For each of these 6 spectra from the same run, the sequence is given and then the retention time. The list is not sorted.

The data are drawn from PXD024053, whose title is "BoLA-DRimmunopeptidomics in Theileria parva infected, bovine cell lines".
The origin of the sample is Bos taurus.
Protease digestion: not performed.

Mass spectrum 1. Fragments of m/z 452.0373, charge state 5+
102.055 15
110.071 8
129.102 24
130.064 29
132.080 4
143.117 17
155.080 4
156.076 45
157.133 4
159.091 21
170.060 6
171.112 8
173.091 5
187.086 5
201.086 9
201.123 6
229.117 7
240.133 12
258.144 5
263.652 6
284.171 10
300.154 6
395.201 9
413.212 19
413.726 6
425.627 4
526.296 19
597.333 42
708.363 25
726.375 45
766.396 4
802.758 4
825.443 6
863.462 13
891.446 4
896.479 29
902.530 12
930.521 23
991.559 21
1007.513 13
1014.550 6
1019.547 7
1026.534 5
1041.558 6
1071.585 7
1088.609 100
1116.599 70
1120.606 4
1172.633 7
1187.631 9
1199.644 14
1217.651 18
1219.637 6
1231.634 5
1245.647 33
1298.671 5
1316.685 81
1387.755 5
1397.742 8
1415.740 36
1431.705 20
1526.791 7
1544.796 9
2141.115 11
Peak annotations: 156.076: y1, 726.375: y6, 597.333: y5, 896.479: y8, 708.363: y6-H2O, 159.091: imm W, 1431.705: b11, 413.212: y3, 526.296: y4, 102.055: imm E, 1007.513: y9-H2O, 2141.115: y17, 284.171: y2, 395.201: y3-H2O, 110.071: imm H, 825.443: y7, 263.652: y4²⁺, 300.154: int EAV, 1231.634: b9
Possible identities:
#1 DPKYRKWAWEAVEALEKH, probability 99%
RT (min): 54.7

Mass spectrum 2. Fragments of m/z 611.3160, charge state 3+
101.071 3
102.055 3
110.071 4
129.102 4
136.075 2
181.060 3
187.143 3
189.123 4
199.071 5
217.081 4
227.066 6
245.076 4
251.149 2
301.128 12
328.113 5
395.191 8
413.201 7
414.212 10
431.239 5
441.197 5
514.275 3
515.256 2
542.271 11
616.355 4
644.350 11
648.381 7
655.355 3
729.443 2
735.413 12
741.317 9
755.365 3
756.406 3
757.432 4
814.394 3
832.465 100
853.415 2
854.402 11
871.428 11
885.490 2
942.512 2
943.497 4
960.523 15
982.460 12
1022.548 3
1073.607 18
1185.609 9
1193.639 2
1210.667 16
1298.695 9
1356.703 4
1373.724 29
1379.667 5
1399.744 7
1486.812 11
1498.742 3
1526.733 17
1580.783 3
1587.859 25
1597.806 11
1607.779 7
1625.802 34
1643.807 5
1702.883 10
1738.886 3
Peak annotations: 832.465: y8, 1625.802: b14-H2O, 1373.724: y12, 1587.859: y14, 1073.607: y10, 1526.733: b13-H2O, 1210.667: y11, 960.523: y9, 982.460: b8-H2O, 735.413: y7, 301.128: int YH, 644.350: int PSGRFV, 854.402: b7-H2O, 542.271: int YHLQ, 1486.812: y13, 414.212: int IYH, 1702.883: y15, 741.317: b6-H2O, 648.381: y6, 227.066: b2-H2O, 328.113: b3-H2O, 1643.807: b14, 441.197: b4-H2O, 1379.667: b12-H2O, 245.076: b2, 1356.703: y12-NH3, 110.071: imm H, 189.123: y2, 943.497: y9-NH3, 217.081: a2, 102.055: a1, 1738.886: b15-H2O, 101.071: imm Q, 251.149: int HL, 942.512: y9-H2O, 1193.639: y11-NH3, 136.075: imm Y, 515.256: int TIYH
Possible identities:
#1 EDTIYHLQPSGRFVIG, probability 99%
RT (min): 56.2

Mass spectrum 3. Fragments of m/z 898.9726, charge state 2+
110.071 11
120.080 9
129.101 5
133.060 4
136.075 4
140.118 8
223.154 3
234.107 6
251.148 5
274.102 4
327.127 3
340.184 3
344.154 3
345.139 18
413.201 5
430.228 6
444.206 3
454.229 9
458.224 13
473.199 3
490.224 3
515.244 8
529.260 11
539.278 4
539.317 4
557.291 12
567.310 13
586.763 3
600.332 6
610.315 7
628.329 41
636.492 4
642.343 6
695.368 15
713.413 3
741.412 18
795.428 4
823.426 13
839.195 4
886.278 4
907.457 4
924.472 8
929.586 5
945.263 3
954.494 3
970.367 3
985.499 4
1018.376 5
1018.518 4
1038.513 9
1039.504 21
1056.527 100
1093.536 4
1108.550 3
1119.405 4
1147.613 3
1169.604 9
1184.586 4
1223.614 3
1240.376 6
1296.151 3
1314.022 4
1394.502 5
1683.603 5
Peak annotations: 1056.527: y9, 628.329: b7, 1039.504: y9-NH3, 741.412: b8, 345.139: b4, 695.368: int PELNIQ, 458.224: b5, 567.310: int PELNI, 557.291: b6, 1169.604: y10, 454.229: int PELN, 1038.513: y9-H2O, 610.315: b7-H2O, 234.107: y2, 430.228: a5, 600.332: a7, 539.278: b6-H2O, 274.102: b3, 133.060: y1, 327.127: b4-H2O, 1223.614: y11-NH3, 473.199: y4-NH3, 344.154: y3-H2O, 490.224: y4, 713.413: a8, 340.184: int IPE
Possible identities:
#1 SGEAIVAIPELNIQQTN, probability 99%
RT (min): 76.5

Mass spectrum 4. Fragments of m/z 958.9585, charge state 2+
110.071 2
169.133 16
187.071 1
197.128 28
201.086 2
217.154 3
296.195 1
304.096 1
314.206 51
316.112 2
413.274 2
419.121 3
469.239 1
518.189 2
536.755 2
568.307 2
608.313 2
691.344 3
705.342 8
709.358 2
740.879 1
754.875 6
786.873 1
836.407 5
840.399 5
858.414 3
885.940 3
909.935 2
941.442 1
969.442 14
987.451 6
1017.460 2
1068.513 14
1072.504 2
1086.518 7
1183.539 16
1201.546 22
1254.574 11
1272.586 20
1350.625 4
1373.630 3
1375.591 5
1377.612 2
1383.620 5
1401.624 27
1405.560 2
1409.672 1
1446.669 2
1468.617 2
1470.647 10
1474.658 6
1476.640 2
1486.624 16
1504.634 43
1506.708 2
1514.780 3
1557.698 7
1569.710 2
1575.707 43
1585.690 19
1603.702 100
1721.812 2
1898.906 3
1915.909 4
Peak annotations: 1603.702: b15, 314.206: y3, 1575.707: a15, 1504.634: b14, 1401.624: b13, 1201.546: b11, 1272.586: b12, 1585.690: b15-H2O, 1486.624: b14-H2O, 1183.539: b11-H2O, 969.442: b9-H2O, 1068.513: b10-H2O, 1254.574: b12-H2O, 1086.518: b10, 987.451: b9, 1383.620: b13-H2O, 840.399: b8-H2O, 858.414: b8, 217.154: y2, 419.121: int DAEC, 1373.630: a13, 413.274: y4, 201.086: int AE, 709.358: b7-H2O, 316.112: int DAE, 608.313: b6-H2O, 1476.640: a14, 304.096: int AEC, 187.071: int DA, 296.195: y3-H2O
Possible identities:
#1 EPGSRVTMEVDAECVPVV, probability 99%
Apparently also in the isolation window: VPSQGVFSVAENGHVYVE (2+), giving 197.128: b2, 469.239: b5, 568.307: b6, 1017.460: y9, 1350.625: y12, 1409.672: b14, 1506.708: y14, 1721.812: y16
RT (min): 63.0

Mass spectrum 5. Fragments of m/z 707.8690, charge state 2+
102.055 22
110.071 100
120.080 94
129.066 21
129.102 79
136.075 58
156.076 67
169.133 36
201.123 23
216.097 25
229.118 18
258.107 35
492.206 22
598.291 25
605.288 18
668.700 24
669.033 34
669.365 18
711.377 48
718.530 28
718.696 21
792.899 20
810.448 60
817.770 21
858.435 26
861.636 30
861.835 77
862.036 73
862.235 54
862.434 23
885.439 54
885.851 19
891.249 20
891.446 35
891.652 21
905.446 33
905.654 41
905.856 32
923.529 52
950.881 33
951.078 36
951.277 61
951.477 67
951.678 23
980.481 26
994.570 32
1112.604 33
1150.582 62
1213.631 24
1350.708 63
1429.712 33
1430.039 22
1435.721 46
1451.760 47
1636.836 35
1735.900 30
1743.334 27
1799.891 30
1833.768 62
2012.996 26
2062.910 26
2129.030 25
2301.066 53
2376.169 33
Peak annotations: 110.071: imm H, 810.448: y8, 136.075: imm Y, 923.529: y9, 711.377: y7, 258.107: b3, 994.570: y10, 598.291: y6, 102.055: imm E, 492.206: b5, 129.066: b2, 605.288: b6
Possible identities:
#1 AGEYALVINGHSLA, probability 99%
RT (min): 56.6

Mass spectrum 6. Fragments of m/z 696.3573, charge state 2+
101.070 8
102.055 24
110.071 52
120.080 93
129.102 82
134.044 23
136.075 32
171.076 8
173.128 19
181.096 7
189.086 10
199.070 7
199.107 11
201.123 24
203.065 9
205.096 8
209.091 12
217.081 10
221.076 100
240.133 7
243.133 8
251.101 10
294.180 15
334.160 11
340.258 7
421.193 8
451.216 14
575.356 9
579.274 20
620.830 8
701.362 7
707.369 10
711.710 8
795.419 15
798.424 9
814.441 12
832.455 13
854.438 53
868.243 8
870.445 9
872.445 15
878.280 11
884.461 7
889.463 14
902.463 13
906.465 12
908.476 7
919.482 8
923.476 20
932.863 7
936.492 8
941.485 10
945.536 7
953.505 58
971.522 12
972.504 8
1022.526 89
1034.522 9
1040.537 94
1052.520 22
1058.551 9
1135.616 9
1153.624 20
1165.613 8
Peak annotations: 221.076: y2, 1040.537: b9-H2O, 120.080: imm F, 953.505: b8-H2O, 854.438: b7-H2O, 102.055: a1, 201.123: int SI, 134.044: y1, 1052.520: y9, 923.476: y8, 1153.624: b10-H2O, 579.274: b5-H2O, 173.128: int SI-CO, 872.445: b7, 795.419: y7, 451.216: b4-H2O, 209.091: b2-H2O, 971.522: b8, 906.465: y8-NH3, 199.107: a2, 334.160: y3, 707.369: b6-H2O, 1058.551: b9, 203.065: y2-H2O, 1034.522: y9-H2O, 1165.613: y10, 421.193: y4, 243.133: int IE, 101.070: imm Q, 620.830: b11-H2O²⁺
Possible identities:
#1 EPIEQKFVSISD, probability 99%
RT (min): 52.1